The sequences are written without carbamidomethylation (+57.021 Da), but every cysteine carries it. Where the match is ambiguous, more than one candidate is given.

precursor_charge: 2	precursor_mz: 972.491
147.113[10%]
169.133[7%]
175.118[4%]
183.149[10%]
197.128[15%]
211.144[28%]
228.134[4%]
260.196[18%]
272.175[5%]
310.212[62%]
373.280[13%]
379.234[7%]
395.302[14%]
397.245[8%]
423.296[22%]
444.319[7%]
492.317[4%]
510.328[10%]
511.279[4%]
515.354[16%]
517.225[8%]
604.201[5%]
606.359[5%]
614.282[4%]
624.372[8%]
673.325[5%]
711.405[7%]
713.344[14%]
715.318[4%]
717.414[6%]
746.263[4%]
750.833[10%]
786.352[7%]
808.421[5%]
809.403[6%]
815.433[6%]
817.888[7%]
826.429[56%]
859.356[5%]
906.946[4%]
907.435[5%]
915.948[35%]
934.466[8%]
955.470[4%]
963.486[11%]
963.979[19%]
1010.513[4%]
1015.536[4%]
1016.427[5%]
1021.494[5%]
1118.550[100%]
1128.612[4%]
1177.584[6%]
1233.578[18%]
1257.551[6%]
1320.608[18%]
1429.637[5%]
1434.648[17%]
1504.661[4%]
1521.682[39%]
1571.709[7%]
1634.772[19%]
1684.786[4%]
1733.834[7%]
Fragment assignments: y1 +K 147.113, y2 +L 260.196, y3 +L 373.280, y4 +A 444.319, y5 +A 515.354, y7 +SD 717.414, y9 +GC 934.466, y10 +S 1021.494, y11 +P 1118.550, y12 +D 1233.578, y13 +S 1320.608, y14 +N 1434.648, y15 +S 1521.682, y16 +L 1634.772, y16(2+) 817.888, y17 +V 1733.834, y18(2+) +P 915.948, b2 +IP 211.144, b3 +V 310.212, b4 +L 423.296, b5 +S 510.328, b6 +N 624.372, b7 +S 711.405, b8 +D 826.429, b10 +PS 1010.513, b14 1429.637, b16 +AA 1571.709, b17 +L 1684.786, y15-NH3 1504.661, y18-H2O(2+) 906.946, y18-NH3(2+) 907.435, b5-H2O 492.317, b6-H2O 606.359, b8-H2O 808.421, b8-NH3 809.403, a2 183.149, a4 395.302, parent-H2O(2+) 963.486, parent-NH3(2+) 963.979, internal PV-CO 169.133, internal PV 197.128, internal PVLS 397.245, internal PSGCSD 604.201
Best match: IPVLSNSDPSGCSDAALLK
Posterior probability: 0.99
Bond coverage: 16 of 18
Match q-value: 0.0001

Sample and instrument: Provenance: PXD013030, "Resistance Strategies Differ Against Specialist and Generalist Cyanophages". Experimental condition: organism: Synechococcus; treatment: cyanophage infection. Protein digestion was performed with trypsin. Instrument: Q Exactive (fragmentation by HCD).